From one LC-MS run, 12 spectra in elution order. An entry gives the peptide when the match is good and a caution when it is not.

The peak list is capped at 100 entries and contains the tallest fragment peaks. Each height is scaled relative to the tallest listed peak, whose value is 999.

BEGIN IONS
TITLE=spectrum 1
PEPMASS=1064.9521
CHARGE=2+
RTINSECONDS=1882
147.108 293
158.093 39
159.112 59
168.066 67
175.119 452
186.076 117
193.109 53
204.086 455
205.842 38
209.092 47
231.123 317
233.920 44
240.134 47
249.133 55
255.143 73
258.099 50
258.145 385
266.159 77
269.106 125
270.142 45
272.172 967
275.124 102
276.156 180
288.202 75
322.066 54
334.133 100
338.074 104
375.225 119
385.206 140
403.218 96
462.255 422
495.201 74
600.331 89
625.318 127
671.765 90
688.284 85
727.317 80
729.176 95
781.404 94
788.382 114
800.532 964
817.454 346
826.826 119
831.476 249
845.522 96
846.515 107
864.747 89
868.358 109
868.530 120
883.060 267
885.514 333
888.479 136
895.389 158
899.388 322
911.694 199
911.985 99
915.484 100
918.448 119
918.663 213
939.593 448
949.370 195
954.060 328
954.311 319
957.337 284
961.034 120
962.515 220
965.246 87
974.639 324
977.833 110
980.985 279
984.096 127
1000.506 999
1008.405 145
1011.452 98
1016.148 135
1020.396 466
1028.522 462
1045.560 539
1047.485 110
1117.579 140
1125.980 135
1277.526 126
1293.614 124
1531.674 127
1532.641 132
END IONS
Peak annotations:
276.156 → y2 +EK
375.225 → y3 +V
462.255 → y4 +S
625.318 → y5 +Y
788.382 → y6 +Y
266.159 → b2 +KH
403.218 → b3 +H
258.145 → y2-H2O
249.133 → b2-NH3
385.206 → b3-H2O
1277.526 → b11-CH4SO
Peptide matches:
  KHHMM[Oxidation]GETDEEYYSVEK	fair
  KHHM[Oxidation]MGETDEEYYSVEK	speculative
Neutral mass: 2127.890 Da

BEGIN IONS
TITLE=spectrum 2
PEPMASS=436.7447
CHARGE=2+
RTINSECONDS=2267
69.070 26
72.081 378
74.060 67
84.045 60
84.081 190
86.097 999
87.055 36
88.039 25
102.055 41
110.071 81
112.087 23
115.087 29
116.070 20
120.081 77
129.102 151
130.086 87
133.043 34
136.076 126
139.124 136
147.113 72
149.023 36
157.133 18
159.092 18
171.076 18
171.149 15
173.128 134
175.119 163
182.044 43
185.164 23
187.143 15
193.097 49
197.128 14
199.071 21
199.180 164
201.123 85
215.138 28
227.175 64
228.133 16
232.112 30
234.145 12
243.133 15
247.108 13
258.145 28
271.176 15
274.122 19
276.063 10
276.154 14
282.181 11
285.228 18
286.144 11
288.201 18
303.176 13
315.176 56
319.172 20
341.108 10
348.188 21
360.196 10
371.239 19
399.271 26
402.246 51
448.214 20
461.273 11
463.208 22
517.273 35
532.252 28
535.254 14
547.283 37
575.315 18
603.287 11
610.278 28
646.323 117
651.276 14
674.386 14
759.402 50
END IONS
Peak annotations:
175.119 → y1 +R
288.201 → y2 +L
402.246 → y3 +N
517.273 → y4 +D
646.323 → y5 +E
759.402 → y6 +L
227.175 → b2 +IL
271.176 → y2-NH3
199.180 → a2
84.045 → imm(E-H2O)
86.097 → imm(L/I)
87.055 → imm(N)
88.039 → imm(D)
102.055 → imm(E)
112.087 → imm(R-NH3)
Peptide matches:
  ILEDNLR	good
Formula: C37H65N11O13
Theoretical neutral mass: 871.4763 Da
Neutral mass: 871.475 Da

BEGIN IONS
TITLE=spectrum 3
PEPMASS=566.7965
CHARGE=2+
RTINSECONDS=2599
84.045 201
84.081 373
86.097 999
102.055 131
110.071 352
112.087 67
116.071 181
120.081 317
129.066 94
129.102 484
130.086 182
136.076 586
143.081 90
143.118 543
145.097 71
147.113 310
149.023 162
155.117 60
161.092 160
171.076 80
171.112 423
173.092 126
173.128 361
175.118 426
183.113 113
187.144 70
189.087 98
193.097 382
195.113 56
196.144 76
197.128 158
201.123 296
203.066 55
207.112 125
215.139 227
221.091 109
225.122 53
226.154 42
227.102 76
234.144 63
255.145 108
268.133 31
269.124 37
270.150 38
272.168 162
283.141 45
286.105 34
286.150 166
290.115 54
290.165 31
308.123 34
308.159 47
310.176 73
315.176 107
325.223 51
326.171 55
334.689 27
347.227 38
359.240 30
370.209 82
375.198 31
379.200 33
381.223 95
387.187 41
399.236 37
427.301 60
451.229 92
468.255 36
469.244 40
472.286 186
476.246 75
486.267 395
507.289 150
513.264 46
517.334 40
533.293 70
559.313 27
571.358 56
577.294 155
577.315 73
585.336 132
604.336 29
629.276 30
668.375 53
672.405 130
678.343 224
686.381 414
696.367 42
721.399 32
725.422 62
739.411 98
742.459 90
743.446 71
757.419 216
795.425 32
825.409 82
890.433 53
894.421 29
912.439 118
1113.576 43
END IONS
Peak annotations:
147.113 → y1 +K
234.144 → y2 +S
347.227 → y3 +L
517.334 → y5 +GL
189.087 → b2 +TS
129.102 → y1-H2O
130.086 → y1-NH3
725.422 → y7-NH3
171.076 → b2-H2O
286.105 → b3-H2O
161.092 → a2
84.045 → imm(Q-NH3)
84.081 → imm(K-NH3)
86.097 → imm(L/I)
Peptide matches:
  TSDSPQGLLSK	firm
Formula: C47H81N13O19
Theoretical neutral mass: 1131.5772 Da
Neutral mass: 1131.578 Da
Likely also present: GYSFTTTAER/2 at m/z 566.77, with y1 175.118, b2 221.091, b3 308.123, y3 375.198, y4 476.246, y5 577.294, y6 678.343, y7 825.409, y8 912.439

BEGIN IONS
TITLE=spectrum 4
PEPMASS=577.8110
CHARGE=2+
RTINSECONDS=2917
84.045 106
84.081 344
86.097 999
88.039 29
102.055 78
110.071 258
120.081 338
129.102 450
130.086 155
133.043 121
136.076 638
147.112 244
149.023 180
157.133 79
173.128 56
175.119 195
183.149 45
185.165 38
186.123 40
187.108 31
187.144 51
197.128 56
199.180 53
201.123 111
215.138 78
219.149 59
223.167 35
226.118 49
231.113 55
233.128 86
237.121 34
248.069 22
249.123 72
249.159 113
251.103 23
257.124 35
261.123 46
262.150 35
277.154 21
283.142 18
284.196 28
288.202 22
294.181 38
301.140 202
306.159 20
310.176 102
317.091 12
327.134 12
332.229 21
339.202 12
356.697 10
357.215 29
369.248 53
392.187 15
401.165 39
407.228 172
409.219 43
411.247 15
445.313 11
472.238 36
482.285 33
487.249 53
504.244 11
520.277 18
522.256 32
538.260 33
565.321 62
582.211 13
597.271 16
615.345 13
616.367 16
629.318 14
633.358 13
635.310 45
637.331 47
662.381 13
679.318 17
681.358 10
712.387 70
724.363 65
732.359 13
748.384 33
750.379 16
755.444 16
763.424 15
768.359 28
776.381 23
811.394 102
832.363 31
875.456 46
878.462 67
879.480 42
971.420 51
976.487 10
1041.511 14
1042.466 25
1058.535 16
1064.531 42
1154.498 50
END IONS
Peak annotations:
147.112 → y1 +K
310.176 → y2 +Y
407.228 → y3 +P
522.256 → y4 +D
763.424 → y6 +KI
878.462 → y7 +D
1041.511 → y8 +Y
277.154 → b2 +LY
392.187 → b3 +D
520.277 → b4 +K
633.358 → b5 +I
748.384 → b6 +D
129.102 → y1-H2O
130.086 → y1-NH3
504.244 → y4-H2O
615.345 → b5-H2O
249.159 → a2
357.215 → int(DKI)
472.238 → int(DKID)
84.081 → imm(K-NH3)
86.097 → imm(L/I)
88.039 → imm(D)
136.076 → imm(Y)
Peptide matches:
  LYDKIDPYK	firm
Formula: C55H83N11O16
Theoretical neutral mass: 1153.6019 Da
Neutral mass: 1153.607 Da

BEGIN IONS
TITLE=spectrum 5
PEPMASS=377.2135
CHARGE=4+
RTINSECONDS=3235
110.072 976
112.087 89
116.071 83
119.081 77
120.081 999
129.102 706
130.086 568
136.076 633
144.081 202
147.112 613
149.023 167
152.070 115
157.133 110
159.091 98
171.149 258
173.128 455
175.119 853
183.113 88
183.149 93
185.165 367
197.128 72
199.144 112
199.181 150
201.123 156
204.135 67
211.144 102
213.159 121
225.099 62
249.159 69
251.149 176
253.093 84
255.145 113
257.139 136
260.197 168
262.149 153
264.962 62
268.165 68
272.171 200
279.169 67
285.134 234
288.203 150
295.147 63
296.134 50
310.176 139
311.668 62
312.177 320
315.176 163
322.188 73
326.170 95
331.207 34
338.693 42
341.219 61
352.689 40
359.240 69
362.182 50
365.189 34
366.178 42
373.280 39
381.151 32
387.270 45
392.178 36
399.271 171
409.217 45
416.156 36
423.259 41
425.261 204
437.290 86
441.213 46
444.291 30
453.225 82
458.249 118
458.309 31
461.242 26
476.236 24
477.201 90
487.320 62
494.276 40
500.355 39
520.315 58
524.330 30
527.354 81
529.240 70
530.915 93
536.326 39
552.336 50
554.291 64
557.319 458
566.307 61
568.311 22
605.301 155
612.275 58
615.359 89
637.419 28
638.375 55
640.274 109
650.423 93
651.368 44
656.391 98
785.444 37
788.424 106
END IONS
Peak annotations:
175.119 → y1 +R
312.177 → y2 +H
425.261 → y3 +L
524.330 → y4 +V
638.375 → y5 +N
785.444 → y6 +F
494.276 → b4
311.668 → b5++ +Q
605.301 → b5-NH3
352.689 → b6-NH3++
366.178 → int(LDH)
381.151 → int(DHQ)
110.072 → imm(H)
112.087 → imm(R-NH3)
120.081 → imm(F)
Peptide matches:
  KLDHQVFNVLHR	firm
Formula: C68H108N22O17
Theoretical neutral mass: 1504.8263 Da
Neutral mass: 1504.825 Da

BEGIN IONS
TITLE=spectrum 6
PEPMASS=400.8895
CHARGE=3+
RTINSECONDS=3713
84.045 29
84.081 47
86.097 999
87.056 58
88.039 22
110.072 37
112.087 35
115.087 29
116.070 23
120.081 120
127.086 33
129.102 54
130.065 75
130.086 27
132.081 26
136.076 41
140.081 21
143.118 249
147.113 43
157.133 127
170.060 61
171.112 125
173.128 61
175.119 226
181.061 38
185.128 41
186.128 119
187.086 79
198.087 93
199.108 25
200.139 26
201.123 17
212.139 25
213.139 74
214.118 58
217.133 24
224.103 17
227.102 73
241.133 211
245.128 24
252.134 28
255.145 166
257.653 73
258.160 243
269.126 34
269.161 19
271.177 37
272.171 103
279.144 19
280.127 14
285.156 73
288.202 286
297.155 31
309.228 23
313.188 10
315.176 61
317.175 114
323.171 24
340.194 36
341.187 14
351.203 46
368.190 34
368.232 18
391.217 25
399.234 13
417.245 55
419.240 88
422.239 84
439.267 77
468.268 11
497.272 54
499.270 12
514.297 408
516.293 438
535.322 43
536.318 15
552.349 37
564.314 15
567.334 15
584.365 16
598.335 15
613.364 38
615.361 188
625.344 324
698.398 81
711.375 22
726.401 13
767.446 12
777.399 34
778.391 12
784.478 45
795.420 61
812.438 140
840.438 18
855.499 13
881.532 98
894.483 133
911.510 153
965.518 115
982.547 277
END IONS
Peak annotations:
175.119 → y1 +R
288.202 → y2 +L
417.245 → y3 +E
514.297 → y4 +P
257.653 → y4++
323.171 → y5++ +M
271.177 → y2-NH3
399.234 → y3-H2O
497.272 → y4-NH3
812.438 → y7-NH3
499.270 → y8-H2O++
84.045 → imm(E-H2O)
84.081 → imm(K-NH3)
86.097 → imm(L/I)
112.087 → imm(R-NH3)
Peptide matches:
  KGWIAMPELR	firm
Formula: C55H89N15O13S
Theoretical neutral mass: 1199.6485 Da
Neutral mass: 1199.647 Da

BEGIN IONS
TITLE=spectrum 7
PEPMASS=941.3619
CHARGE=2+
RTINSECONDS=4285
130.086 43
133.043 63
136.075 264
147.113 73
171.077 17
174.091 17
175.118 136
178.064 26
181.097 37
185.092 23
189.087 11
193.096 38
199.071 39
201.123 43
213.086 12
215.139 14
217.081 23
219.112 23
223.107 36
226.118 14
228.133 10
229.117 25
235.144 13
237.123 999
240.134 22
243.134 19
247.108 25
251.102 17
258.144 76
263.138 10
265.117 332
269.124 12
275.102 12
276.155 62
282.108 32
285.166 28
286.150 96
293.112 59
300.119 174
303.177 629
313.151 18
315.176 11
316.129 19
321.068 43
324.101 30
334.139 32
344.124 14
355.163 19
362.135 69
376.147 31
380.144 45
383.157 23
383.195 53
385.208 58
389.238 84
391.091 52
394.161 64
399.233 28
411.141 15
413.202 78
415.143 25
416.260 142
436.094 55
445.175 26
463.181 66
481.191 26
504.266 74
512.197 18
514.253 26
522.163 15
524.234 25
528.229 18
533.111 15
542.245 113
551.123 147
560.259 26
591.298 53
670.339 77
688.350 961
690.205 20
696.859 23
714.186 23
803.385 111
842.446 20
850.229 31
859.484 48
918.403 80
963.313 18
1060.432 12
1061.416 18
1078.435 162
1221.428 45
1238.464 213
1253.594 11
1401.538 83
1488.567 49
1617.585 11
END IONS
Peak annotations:
147.113 → y1 +K
276.155 → y2 +E
389.238 → y3 +L
504.266 → y4 +D
591.298 → y5 +S
688.350 → y6 +P
803.385 → y7 +D
918.403 → y8 +D
1078.435 → y9 +C[Carbamidomethyl]
1238.464 → y10 +C[Carbamidomethyl]
1401.538 → y11 +Y
1488.567 → y12 +S
265.117 → b2 +TY
394.161 → b3 +E
481.191 → b4 +S
130.086 → y1-NH3
258.144 → y2-H2O
670.339 → y6-H2O
1060.432 → y9-H2O
1061.416 → y9-NH3
1221.428 → y10-NH3
247.108 → b2-H2O
376.147 → b3-H2O
463.181 → b4-H2O
237.123 → a2
185.092 → int(PS)
189.087 → int(ES-CO)
199.071 → int(ES-H2O)
201.123 → int(DL-CO)
213.086 → int(DP)
215.139 → int(LE-CO)
217.081 → int(ES)
223.107 → int(SY-CO)
229.117 → int(DL)
243.134 → int(LE)
251.102 → int(SY)
275.102 → int(YE-H2O)
282.108 → int(DPS-H2O)
293.112 → int(YE)
300.119 → int(DPS)
321.068 → int(C[Carbamidomethyl]C[Carbamidomethyl])
324.101 → int(YC[Carbamidomethyl])
362.135 → int(YES-H2O)
380.144 → int(YES)
391.091 → int(C[Carbamidomethyl]DD)
413.202 → int(PSDL)
415.143 → int(DDPS)
436.094 → int(C[Carbamidomethyl]C[Carbamidomethyl]D)
542.245 → int(PSDLE)
551.123 → int(C[Carbamidomethyl]C[Carbamidomethyl]DD)
133.043 → imm(C(cam))
136.075 → imm(Y)
Peptide matches:
  TYESYC[Carbamidomethyl]C[Carbamidomethyl]DDPSDLEK	firm
Formula: C77H112N18O33S2
Theoretical neutral mass: 1880.7081 Da
Neutral mass: 1880.709 Da

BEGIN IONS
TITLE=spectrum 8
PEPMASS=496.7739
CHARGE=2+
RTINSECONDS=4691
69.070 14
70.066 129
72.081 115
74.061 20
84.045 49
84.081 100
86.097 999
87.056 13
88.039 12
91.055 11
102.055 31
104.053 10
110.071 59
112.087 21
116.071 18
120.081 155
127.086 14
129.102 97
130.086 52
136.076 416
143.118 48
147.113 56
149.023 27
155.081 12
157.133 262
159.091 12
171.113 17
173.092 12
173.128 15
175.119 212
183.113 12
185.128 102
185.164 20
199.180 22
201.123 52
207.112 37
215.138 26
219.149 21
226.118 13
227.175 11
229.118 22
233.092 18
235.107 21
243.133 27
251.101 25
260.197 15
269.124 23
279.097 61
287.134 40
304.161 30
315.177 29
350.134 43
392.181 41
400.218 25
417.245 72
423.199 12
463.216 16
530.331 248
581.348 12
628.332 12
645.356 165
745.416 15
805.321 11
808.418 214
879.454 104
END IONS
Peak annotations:
175.119 → y1 +R
304.161 → y2 +E
417.245 → y3 +I
530.331 → y4 +I
645.356 → y5 +D
808.418 → y6 +Y
879.454 → y7 +A
185.128 → b2 +LA
463.216 → b4 +YD
287.134 → y2-NH3
400.218 → y3-NH3
628.332 → y5-NH3
157.133 → a2
199.180 → int(II-CO)
201.123 → int(DI-CO)
207.112 → int(AY-CO)
215.138 → int(IE-CO)
227.175 → int(II)
229.118 → int(DI)
235.107 → int(AY)
243.133 → int(IE)
251.101 → int(YD-CO)
279.097 → int(YD)
350.134 → int(AYD)
392.181 → int(YDI)
84.045 → imm(E-H2O)
86.097 → imm(L/I)
88.039 → imm(D)
102.055 → imm(E)
112.087 → imm(R-NH3)
136.076 → imm(Y)
Peptide matches:
  LAYDIIER	firm
Formula: C45H73N11O14
Theoretical neutral mass: 991.5338 Da
Neutral mass: 991.533 Da

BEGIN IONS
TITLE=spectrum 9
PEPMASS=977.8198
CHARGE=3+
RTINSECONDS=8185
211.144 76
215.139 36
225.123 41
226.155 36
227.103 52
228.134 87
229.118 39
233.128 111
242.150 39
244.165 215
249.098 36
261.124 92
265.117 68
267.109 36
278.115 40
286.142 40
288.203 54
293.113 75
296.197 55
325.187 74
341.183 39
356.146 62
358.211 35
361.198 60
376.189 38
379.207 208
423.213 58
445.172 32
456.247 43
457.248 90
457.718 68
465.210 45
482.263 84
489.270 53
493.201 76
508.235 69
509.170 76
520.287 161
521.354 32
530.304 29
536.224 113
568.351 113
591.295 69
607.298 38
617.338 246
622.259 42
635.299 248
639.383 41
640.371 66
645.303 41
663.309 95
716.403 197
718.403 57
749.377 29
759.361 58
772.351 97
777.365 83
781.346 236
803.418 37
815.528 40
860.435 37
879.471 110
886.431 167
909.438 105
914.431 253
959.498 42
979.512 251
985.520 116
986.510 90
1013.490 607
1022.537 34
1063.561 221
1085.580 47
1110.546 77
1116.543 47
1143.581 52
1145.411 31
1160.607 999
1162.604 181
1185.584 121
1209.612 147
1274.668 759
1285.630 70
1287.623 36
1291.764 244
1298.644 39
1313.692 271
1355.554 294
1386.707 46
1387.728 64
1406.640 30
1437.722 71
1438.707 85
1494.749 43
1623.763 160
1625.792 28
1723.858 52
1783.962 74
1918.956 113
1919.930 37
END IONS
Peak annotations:
530.304 → y4
617.338 → y5 +S
716.403 → y6 +V
879.471 → y7 +Y
1063.561 → y9 +SP
1160.607 → y10 +P
1274.668 → y11 +N
1437.722 → y12 +Y
1623.763 → y14 +GE
1918.956 → y17 +PVV
242.150 → b2 +LQ
379.207 → b3 +H
591.295 → b5 +PD
777.365 → b6 +W
914.431 → b7 +H
457.718 → b7++
1013.490 → b8 +V
1110.546 → b9 +P
1209.612 → b10 +V
1494.749 → b13 +VGE
886.431 → b15++ +YN
959.498 → y8-NH3
1143.581 → y10-NH3
225.123 → b2-NH3
361.198 → b3-H2O
759.361 → b6-H2O
749.377 → a6
228.134 → int(LN)
233.128 → int(PY-CO)
261.124 → int(PY)
265.117 → int(EY-CO)
278.115 → int(YN)
286.142 → int(VGE)
293.113 → int(EY)
296.197 → int(VPV)
423.213 → int(WHV)
482.263 → int(PVVGE)
536.224 → int(HPDW)
Peptide matches:
  LQHPDWHVPVVGEYNPSPYVSLNQR	firm
Formula: C134H195N37O38
Theoretical neutral mass: 2930.4464 Da
Neutral mass: 2930.438 Da

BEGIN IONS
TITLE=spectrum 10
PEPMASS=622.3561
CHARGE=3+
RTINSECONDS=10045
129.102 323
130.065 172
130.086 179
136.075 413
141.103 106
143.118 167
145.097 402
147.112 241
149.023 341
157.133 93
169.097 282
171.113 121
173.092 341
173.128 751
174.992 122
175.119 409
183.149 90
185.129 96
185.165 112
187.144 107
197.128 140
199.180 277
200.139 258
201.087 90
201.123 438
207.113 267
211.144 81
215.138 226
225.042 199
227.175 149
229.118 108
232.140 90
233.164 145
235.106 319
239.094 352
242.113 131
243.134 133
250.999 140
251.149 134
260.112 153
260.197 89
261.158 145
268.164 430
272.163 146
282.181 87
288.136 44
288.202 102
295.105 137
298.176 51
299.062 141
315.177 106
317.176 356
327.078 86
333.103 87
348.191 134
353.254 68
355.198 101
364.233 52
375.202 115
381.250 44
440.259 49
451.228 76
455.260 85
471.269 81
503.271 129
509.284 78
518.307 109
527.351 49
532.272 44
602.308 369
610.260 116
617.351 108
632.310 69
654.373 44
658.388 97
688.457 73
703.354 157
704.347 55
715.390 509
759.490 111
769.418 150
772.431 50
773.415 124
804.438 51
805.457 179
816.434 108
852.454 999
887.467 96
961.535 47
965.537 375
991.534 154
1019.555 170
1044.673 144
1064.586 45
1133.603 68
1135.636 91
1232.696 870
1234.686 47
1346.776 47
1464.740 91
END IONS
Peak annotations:
175.119 → y1 +R
471.269 → y4 +AQP
602.308 → y5 +M
715.390 → y6 +I
852.454 → y7 +H
965.537 → y8 +I
1064.586 → y9 +V
1135.636 → y10 +A
1232.696 → y11 +P
173.092 → b2 +TA
242.113 → b3-H2O
145.097 → a2
268.164 → int(PAV)
282.181 → int(LPA)
348.191 → int(SFL)
364.233 → int(IHI)
381.250 → int(LPAV)
518.307 → int(PAVIH)
Peptide matches:
  TASFLLPAVIHIMAQPR	firm
Formula: C86H141N23O21S
Theoretical neutral mass: 1864.0393 Da
Neutral mass: 1864.046 Da

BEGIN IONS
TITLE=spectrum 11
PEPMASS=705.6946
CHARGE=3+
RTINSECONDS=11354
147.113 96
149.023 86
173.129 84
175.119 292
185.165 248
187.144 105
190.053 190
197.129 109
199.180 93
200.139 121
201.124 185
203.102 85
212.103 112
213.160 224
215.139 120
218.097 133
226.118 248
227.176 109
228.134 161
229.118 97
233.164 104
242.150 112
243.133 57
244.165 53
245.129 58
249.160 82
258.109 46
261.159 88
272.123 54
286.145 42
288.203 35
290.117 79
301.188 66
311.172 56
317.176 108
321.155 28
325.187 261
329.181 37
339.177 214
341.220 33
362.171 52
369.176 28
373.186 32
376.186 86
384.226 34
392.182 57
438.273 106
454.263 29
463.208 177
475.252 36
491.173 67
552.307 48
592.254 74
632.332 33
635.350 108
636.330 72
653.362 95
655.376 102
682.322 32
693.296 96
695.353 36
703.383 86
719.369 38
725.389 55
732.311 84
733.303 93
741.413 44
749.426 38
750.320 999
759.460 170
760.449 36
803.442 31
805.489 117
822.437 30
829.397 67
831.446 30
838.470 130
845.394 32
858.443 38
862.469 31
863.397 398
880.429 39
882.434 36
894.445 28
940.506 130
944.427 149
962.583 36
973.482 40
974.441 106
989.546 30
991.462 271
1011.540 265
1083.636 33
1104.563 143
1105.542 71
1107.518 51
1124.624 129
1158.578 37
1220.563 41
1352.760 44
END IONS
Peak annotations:
175.119 → y1 +R
463.208 → y3 +C[Carbamidomethyl]Q
592.254 → y4 +E
693.296 → y5 +T
750.320 → y6 +G
863.397 → y7 +L
991.462 → y8 +Q
1104.563 → y9 +L
1011.540 → b9
1124.624 → b10 +L
732.311 → y6-H2O
733.303 → y6-NH3
845.394 → y7-H2O
974.441 → y8-NH3
880.429 → b8-H2O
218.097 → a2
311.172 → int(LNT-H2O)
325.187 → int(PQV)
329.181 → int(LNT)
341.220 → int(QVL)
438.273 → int(PQVL)
653.362 → int(PQVLNT)
Peptide matches:
  NMPQVLNTLLQLGTEC[Carbamidomethyl]QR	good
Formula: C88H151N27O29S2
Theoretical neutral mass: 2114.0612 Da
Neutral mass: 2114.062 Da

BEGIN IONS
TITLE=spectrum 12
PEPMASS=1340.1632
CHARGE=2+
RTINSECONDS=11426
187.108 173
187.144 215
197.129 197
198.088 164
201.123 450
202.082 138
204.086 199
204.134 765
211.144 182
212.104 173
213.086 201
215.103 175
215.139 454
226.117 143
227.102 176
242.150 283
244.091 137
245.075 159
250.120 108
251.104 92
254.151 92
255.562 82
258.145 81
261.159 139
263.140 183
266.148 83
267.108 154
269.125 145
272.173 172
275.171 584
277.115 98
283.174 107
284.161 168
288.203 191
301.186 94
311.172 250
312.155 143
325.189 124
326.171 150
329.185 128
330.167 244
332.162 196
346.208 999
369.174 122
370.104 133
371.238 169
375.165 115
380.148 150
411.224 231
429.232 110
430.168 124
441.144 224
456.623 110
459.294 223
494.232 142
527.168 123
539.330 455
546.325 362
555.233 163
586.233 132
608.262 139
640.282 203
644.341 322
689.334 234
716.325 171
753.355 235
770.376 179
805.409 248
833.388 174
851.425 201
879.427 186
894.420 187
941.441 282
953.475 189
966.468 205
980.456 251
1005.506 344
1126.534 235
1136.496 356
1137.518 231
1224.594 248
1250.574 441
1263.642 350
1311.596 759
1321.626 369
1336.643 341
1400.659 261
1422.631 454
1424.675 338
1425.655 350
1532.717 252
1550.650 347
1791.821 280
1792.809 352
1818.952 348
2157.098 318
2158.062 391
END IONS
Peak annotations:
204.134 → y2 +GK
275.171 → y3 +A
346.208 → y4 +A
459.294 → y5 +L
546.325 → y6 +S
215.103 → b2 +VD
429.232 → b4 +LT
1136.496 → b9
1791.821 → b15
258.145 → y3-NH3
329.185 → y4-NH3
1224.594 → y22-NH3++
411.224 → b4-H2O
187.108 → a2
312.155 → int(DLT-H2O)
330.167 → int(DLT)
380.148 → int(TYD)
1792.809 → b15 isotope
Peptide matches:
  VDLTYDYEHLGDQLETLQSLAAGK	good
Formula: C118H183N29O42
Theoretical neutral mass: 2678.3075 Da
Neutral mass: 2678.312 Da

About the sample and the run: Sample from Schistosoma mansoni. Conditions of this sample: material: male head; time: adult, 45 days after mouse infection; sex: male. Protein cleavage by trypsin.